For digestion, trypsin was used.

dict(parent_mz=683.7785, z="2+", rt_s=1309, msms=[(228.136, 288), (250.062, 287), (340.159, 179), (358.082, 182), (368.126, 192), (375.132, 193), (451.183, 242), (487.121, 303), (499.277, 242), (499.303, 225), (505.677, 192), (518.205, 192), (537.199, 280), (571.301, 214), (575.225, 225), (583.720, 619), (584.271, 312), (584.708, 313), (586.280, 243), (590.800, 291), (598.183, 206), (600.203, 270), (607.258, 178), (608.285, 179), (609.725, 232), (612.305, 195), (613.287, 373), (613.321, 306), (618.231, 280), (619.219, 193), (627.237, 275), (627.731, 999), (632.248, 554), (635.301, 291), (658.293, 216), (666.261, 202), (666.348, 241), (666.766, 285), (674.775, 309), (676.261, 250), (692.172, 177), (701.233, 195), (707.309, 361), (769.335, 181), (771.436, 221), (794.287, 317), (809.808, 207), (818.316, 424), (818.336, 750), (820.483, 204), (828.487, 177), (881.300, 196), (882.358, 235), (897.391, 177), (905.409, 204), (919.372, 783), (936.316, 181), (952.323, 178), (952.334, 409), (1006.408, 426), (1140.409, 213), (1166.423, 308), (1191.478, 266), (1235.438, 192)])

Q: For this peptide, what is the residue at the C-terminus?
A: Residue: lysine (K).

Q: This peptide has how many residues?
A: The peptide is 10 residues long.

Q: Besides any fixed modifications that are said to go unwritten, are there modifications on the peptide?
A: Yes, this peptide has carbamidomethylation on C3 and phosphorylation on Y8.

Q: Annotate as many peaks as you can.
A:
y6-H2O++: 451.183
y3: 518.205
y8++: 583.720
y9-H2O++: 618.231
y9++: 627.237
y4: 632.248
precursor-H2O++: 674.775
y5: 818.316
y6: 919.372
y7: 1006.408
y8: 1166.423
y9-H2O: 1235.438

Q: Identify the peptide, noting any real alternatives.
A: LSC[+57.0215]STWNY[+79.9663]QK (0.99)

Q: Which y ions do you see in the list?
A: y3, y4, y5, y6, y7, y8 and y9.

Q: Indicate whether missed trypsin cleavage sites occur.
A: Zero missed sites.

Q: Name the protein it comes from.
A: WD repeat-containing protein 36 (WDR36, Q8NI36), residues 412 to 421.